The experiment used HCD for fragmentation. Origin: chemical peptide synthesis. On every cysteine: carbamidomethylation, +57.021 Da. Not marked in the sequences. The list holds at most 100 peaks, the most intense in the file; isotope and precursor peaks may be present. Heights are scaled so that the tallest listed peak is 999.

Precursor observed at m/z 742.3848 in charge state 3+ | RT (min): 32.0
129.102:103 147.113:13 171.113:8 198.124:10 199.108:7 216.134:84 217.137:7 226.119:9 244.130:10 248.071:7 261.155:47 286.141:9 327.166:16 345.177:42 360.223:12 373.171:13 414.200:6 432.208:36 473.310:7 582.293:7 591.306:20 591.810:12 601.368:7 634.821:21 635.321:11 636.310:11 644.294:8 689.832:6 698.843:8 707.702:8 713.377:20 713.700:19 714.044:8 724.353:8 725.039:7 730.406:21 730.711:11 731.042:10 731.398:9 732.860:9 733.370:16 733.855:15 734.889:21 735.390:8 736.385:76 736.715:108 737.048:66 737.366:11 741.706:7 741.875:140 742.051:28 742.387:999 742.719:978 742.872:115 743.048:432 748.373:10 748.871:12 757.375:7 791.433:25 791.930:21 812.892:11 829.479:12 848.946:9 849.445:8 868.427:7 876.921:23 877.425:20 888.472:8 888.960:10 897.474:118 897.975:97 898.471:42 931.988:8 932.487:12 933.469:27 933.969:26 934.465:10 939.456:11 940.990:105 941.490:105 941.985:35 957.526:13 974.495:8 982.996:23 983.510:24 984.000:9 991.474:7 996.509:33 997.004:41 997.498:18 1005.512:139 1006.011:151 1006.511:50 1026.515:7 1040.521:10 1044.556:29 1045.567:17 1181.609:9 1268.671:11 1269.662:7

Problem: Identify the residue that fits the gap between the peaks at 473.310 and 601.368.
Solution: The two peaks differ by 128.058; this matches glutamine (Q), residue mass 128.059.

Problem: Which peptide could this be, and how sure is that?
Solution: SKESPDLSISHSQVEQLVNK - 0.99

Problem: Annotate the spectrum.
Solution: 742.387 [parent^3], 742.719 [parent^3 iso1], 743.048 [parent^3 iso2], 1006.011 [y18^2 iso1], 1005.512 [y18^2], 897.474 [y16^2], 736.715 [parent-18^3 iso1], 941.490 [y17^2 iso1], 940.990 [y17^2], 129.102 [y1-18], 897.975 [y16^2 iso1], 216.134 [b2], 736.385 [parent-18^3], 737.048 [parent-18^3 iso2], 1006.511 [y18^2 iso2], 261.155 [y2], 345.177 [b3], 898.471 [y16^2 iso2], 997.004 [y18-18^2 iso1], 432.208 [b4], 941.985 [y17^2 iso2], 996.509 [y18-18^2], 1044.556 [y9], 933.469 [b17^2], 933.969 [b17^2 iso1], 791.433 [y14^2], 876.921 [b16^2], 982.996 [b18^2], 730.406 [y6], 634.821 [b12^2], 791.930 [y14^2 iso1], 734.889 [y13^2], 591.306 [y10^2], 713.377 [y6-17], 877.425 [b16^2 iso1], 997.498 [y18-18^2 iso2], 1045.567 [y9 iso1], 327.166 [b3-18], 957.526 [y8], 147.113 [y1], 932.487 [y17-17^2], 360.223 [y3], 591.810 [y10^2 iso1], 829.479 [y7], 748.871 [b14^2 iso1], 635.321 [b12^2 iso1], 1268.671 [y11], 812.892 [b15^2], 888.960 [y16-17^2], 934.465 [b17^2 iso2], 748.373 [b14^2], 198.124 [b2-18], 244.130 [y2-17], 848.946 [y15^2], 1181.609 [y10], 735.390 [y13^2 iso1], 931.988 [y17-18^2], 644.294 [b6], 849.445 [y15^2 iso1], 974.495 [b18-17^2], 698.843 [b13^2], 888.472 [y16-18^2], 582.293 [b11-18^2], 868.427 [b16-17^2], 601.368 [y5], 217.137 [b2 iso1], 757.375 [b7], 199.108 [b2-17], 1026.515 [b10-18], 473.310 [y4], 414.200 [b4-18], 689.832 [b13-18^2]

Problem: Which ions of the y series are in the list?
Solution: y1, y2, y3, y4, y5, y6, y7, y8, y9, y10, y11, y13, y14, y15, y16, y17 and y18.

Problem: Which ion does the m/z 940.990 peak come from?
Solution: What appears at m/z 940.990 is y17^2, namely the last 17 residues (SPDLSISHSQVEQLVNK), charge 2+.